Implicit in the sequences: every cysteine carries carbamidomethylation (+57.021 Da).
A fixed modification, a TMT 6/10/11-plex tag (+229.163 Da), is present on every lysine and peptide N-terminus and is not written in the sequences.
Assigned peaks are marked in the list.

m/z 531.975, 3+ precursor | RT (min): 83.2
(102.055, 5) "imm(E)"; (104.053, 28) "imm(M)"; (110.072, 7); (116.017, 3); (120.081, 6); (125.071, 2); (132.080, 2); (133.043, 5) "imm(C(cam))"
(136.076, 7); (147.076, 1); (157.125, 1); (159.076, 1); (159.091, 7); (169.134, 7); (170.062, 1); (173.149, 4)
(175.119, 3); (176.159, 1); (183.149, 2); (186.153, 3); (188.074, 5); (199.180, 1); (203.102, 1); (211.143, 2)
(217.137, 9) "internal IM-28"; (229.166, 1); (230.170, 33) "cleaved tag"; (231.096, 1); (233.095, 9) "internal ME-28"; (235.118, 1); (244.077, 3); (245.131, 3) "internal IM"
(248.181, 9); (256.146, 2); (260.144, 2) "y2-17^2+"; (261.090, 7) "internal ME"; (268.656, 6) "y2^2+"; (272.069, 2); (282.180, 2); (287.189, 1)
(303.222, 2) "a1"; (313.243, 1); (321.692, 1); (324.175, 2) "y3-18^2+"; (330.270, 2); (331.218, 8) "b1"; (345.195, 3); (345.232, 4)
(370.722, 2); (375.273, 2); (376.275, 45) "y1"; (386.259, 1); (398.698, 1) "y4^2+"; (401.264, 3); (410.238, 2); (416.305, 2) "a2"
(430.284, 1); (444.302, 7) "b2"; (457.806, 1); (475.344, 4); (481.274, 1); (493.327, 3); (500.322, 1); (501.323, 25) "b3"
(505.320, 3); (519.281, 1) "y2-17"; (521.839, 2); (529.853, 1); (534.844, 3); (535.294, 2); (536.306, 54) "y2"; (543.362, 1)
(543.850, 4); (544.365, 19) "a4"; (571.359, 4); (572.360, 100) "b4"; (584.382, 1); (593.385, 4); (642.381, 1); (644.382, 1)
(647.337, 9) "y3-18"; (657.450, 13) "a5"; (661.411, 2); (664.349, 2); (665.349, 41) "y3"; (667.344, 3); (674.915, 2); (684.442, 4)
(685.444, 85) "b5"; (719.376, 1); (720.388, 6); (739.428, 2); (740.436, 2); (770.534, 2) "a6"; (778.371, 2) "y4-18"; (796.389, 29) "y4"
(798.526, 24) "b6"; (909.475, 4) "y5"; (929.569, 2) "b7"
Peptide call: TLGAIIMECK (confident, 99%)
Cleavages seen: 9 of 9
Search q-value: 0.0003
Source protein: Complement factor H (CFH, A0A8C0S2A6)
Neutral mass: 1592.903 Da

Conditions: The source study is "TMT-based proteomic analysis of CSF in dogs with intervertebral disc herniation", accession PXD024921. The biological source of the sample is Canis lupus familiaris. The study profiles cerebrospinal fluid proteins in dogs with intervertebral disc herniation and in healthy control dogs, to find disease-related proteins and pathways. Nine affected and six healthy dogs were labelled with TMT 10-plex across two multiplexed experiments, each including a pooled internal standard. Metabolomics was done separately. Conditions of this sample: material: cerebrospinal fluid; multiplexed groups: intervertebral disc herniation and healthy control, with pooled internal standard. The protein sample was treated with trypsin for digestion. The instrument in this experiment was Q Exactive Plus.